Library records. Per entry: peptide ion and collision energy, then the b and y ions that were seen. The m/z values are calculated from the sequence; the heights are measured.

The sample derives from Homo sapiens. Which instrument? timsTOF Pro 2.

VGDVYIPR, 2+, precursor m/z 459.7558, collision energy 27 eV
(272.124,29) b3,(272.172,28) y2,(371.193,18) b4,(385.256,27) y3,
(534.256,12) b5,(548.319,79) y4,(647.340,10) b6,(647.388,44) y5,
(744.393,10) b7,(762.414,57) y6,(819.436,100) y7

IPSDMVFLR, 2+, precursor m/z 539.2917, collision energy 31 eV
(534.340,51) y4,(643.312,63) b6,(665.380,49) y5,(780.407,51) y6,
(867.439,73) y7,(964.492,100) y8

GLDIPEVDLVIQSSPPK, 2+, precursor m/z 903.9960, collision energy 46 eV
(286.140,38) b3,(341.218,47) y3,(399.224,100) b4,(428.250,73) y4,
(515.282,76) y5,(643.341,40) y6,(756.425,50) y7,(855.493,35) y8,
(1051.567,43) b10,(1083.604,65) y10,(1182.673,15) y11,(1408.768,47) y13